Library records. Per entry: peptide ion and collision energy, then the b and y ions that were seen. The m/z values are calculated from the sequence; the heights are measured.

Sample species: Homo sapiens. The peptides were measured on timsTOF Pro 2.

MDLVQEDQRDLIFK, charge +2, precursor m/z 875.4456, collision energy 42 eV
247.075,55% "b2"
294.181,73% "y2"
360.159,100% "b3"
407.265,61% "y3"
459.227,34% "b4"
520.349,49% "y4"
635.376,42% "y5"
716.328,50% "b6"
791.477,63% "y6"
831.355,44% "b7"
919.536,26% "y7"
1034.563,26% "y8"
1115.515,22% "b9"
1163.605,58% "y9"
1230.542,39% "b10"
1291.664,25% "y10"
1343.626,44% "b11"
1390.733,28% "y11"
1456.710,40% "b12"
1603.778,76% "b13"

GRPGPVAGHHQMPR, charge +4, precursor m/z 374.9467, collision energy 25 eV
214.130,26% "b2"
266.139,23% "y4++"
272.172,4% "y2"
311.183,16% "b3"
334.668,49% "y5++"
368.204,54% "b4"
403.198,27% "y6++"
431.709,12% "y7++"
465.257,12% "b5"
467.227,4% "y8++"
516.761,9% "y9++"
531.271,41% "y4"
564.325,34% "b6"
613.304,9% "b12++"
635.362,15% "b7"
668.330,100% "y5"
692.384,18% "b8"
805.389,12% "y6"

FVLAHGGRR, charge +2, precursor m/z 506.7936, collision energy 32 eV
360.228,64% "b3"
445.263,86% "y4"
568.324,16% "b5"
582.322,100% "y5"
653.359,34% "y6"
682.367,29% "b7"
766.443,14% "y7"
865.511,80% "y8"

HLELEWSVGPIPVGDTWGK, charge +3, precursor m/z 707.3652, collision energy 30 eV
251.150,70% "b2"
430.219,55% "y8++"
563.798,58% "y11++"
622.320,14% "b5"
679.859,100% "b12++"
762.378,82% "y7"
808.399,32% "b6"
859.431,41% "y8"
1051.521,60% "b9"
1126.589,16% "y11"
1261.658,14% "b11"

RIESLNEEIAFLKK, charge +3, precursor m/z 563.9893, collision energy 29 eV
275.208,69% "y2"
357.201,100% "b6++"
388.292,52% "y3"
535.360,15% "y4"
606.397,75% "y5"
719.481,15% "y6"
842.437,18% "b7"
848.524,45% "y7"
971.479,61% "b8"
977.567,64% "y8"
1155.600,81% "b10"

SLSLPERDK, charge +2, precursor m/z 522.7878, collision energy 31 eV
262.140,9% "y2"
288.155,37% "b3"
418.241,24% "y3"
547.283,21% "y4"
627.335,46% "b6"
644.336,100% "y5"
757.420,30% "y6"
844.452,73% "y7"

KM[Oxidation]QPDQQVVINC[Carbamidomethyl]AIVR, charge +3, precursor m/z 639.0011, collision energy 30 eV
274.187,22% "y2"
308.642,77% "b5++"
372.671,41% "b6++"
387.271,12% "y3"
404.196,86% "b3"
436.700,69% "b7++"
458.309,33% "y4"
472.771,11% "y8++"
486.234,68% "b8++"
535.769,68% "b9++"
616.276,25% "b5"
618.339,89% "y5"
650.364,23% "y11++"
732.382,100% "y6"
744.334,79% "b6"
845.466,39% "y7"
872.393,11% "b7"
944.535,62% "y8"
971.461,62% "b8"
1043.603,44% "y9"
1070.530,11% "b9"
1183.614,10% "b10"

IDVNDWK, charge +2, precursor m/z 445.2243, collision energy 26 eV
333.192,100% "y2"
448.219,38% "y3"
562.262,15% "y4"
661.330,17% "y5"
776.357,39% "y6"